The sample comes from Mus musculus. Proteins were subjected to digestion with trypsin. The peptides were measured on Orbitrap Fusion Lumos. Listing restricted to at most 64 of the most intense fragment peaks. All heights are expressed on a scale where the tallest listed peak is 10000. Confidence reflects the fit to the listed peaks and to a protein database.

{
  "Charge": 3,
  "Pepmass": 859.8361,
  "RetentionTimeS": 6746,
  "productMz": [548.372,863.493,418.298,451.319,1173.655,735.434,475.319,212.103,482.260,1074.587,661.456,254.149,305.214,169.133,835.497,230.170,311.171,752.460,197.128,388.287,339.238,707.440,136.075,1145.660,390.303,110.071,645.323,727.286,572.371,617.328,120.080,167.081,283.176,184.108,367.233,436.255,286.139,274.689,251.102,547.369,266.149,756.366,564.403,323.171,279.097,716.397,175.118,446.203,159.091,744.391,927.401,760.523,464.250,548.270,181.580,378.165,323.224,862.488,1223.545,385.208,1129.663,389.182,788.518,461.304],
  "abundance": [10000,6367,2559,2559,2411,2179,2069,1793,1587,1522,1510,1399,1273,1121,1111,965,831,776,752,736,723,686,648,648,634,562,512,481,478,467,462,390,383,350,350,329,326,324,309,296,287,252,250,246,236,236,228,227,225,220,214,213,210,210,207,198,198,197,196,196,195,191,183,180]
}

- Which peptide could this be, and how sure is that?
  - [+304.2071]-IGPYQPNVPVGIDYVIPK[+304.2071] (99%)

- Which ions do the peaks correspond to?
  548.372 y2
863.493 b5
418.298 b1
451.319 y1
1173.655 b8
735.434 b4
475.319 b2
212.103 internal-PN
482.260 internal-PVGID
1074.587 b7
661.456 y3
254.149 internal-PVG
305.214 whole tag
169.133 internal-VP-28
835.497 a5
311.171 internal-PNV
752.460 y11(2+)
197.128 internal-VP
707.440 a4
136.075 imm(Y)
1145.660 a8
390.303 a1
645.323 internal-PVGIDY
572.371 b3
184.108 internal-PN-28
367.233 internal-PVGI
286.139 internal-GID
274.689 y2(2+)
251.102 internal-DY-28
279.097 internal-DY
446.203 internal-GPYQ
760.523 y4
378.165 internal-DYV
385.208 internal-VGID
389.182 internal-PYQ

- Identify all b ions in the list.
  b1, b2, b3, b4, b5, b7 and b8.

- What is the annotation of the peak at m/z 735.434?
  m/z 735.434 is assigned as b4, that is, the first 4 residues (IGPY), charge 1+.

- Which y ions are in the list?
  y1, y2, y3, y4 and y11.